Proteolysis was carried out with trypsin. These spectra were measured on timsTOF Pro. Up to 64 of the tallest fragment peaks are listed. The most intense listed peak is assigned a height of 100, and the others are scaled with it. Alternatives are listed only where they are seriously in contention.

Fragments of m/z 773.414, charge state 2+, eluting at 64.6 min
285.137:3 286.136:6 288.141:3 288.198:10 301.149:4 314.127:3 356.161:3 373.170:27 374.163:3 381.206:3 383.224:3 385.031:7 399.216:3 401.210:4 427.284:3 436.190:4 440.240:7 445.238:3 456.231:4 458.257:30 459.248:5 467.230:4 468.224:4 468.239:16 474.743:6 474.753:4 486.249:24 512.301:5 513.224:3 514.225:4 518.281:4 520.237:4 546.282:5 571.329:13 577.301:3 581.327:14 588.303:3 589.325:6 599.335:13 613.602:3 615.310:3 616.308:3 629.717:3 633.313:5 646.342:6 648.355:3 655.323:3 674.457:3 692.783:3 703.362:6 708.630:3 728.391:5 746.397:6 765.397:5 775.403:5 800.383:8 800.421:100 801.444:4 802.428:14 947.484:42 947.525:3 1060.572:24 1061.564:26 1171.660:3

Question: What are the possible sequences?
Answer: SIN(deam)GILFPGGSVDLR, 95%

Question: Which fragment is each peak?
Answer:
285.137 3 unassigned
286.136 6 internal-IN(deam)G
288.141 3 unassigned
288.198 10 y2
301.149 4 internal-GGSV
314.127 3 unassigned
356.161 3 unassigned
373.170 27 b4
374.163 3 unassigned
381.206 3 unassigned
383.224 3 unassigned
385.031 7 unassigned
399.216 3 unassigned
401.210 4 unassigned
427.284 3 unassigned
436.190 4 unassigned
440.240 7 unassigned
445.238 3 unassigned
456.231 4 unassigned
458.257 30 a5
459.248 5 unassigned
467.230 4 unassigned
468.224 4 unassigned
468.239 16 b5-H2O
474.743 6 unassigned
474.753 4 unassigned
486.249 24 b5
512.301 5 unassigned
513.224 3 internal-PGGSVD
514.225 4 unassigned
518.281 4 unassigned
520.237 4 unassigned
546.282 5 unassigned
571.329 13 y5-H2O
577.301 3 unassigned
581.327 14 b6-H2O
588.303 3 unassigned
589.325 6 y5
599.335 13 b6
613.602 3 unassigned
615.310 3 unassigned
616.308 3 unassigned
629.717 3 unassigned
633.313 5 unassigned
646.342 6 y6
648.355 3 unassigned
655.323 3 unassigned
674.457 3 unassigned
692.783 3 unassigned
703.362 6 y7
708.630 3 unassigned
728.391 5 b7-H2O
746.397 6 b7
765.397 5 unassigned
775.403 5 unassigned
800.383 8 unassigned
800.421 100 y8
801.444 4 unassigned
802.428 14 unassigned
947.484 42 y9
947.525 3 unassigned
1060.572 24 y10
1061.564 26 unassigned
1171.660 3 unassigned

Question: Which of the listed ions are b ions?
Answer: b4, b5, b6 and b7.

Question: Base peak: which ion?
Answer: The peak at m/z 800.421 is y8: the last 8 residues (PGGSVDLR), charge 1+.

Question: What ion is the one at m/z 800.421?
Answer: mz=800.421; ion=y8; description=the last 8 residues (PGGSVDLR), charge 1+